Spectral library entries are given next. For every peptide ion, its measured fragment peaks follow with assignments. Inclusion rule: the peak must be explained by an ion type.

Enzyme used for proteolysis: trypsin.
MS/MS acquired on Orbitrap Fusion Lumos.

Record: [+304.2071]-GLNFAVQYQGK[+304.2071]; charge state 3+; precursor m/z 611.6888
120.081,100 imm F
305.214,19 cleaved tag
451.320,16 y1
508.341,36 y2
589.362,46 b3
736.431,23 b4
799.462,13 y4
807.472,44 b5
906.544,11 b6
Confidence: probable, 95%

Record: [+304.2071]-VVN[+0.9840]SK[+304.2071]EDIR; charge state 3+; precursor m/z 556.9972
175.119,28 y1
271.176,6 y2-17
288.202,100 y2
404.282,15 b1
503.349,9 b2
526.306,28 y6^2
583.818,9 y7^2
618.378,24 b3
633.878,6 b6^2
691.394,47 b7^2
764.410,13 int N[+0.9840]SK[+304.2071]E
Confidence: confident, 99%

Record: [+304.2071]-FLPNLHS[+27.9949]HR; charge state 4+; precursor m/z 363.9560
110.071,8 imm H
120.081,10 imm F
175.119,14 y1
184.108,5 int PN-28
212.103,25 int PN
253.093,3 int HS[+27.9949]
282.635,12 y4^2
296.820,3 y7^3
305.214,36 cleaved tag
312.177,4 y2
325.187,6 int LPN
339.178,8 y5^2
396.198,14 y6^2
409.194,4 y3-18
424.288,46 a1
427.204,19 y3
436.212,5 y7-17^2
444.725,23 y7^2
452.283,100 b1
547.235,2 y4-17
564.263,28 y4
565.370,3 b2
631.340,6 b8-17^2
677.346,18 y5
774.370,3 y6-17
791.389,17 y6
Confidence: probable, 90%

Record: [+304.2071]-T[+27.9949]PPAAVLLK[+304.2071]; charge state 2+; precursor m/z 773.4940
305.214,36 cleaved tag
337.187,11 int PPAA
406.262,20 a1
434.257,100 b1
436.255,26 int PPAAV
451.320,72 y1
549.339,24 int PPAAVL
556.871,62 y8^2
564.404,46 y2
677.489,48 y3
699.401,18 b4
770.435,27 b5
776.553,17 y4
847.597,26 y5
869.504,44 b6
982.590,32 b7
1015.687,17 y7
1095.672,24 b8
1112.736,71 y8
Confidence: probable, 90%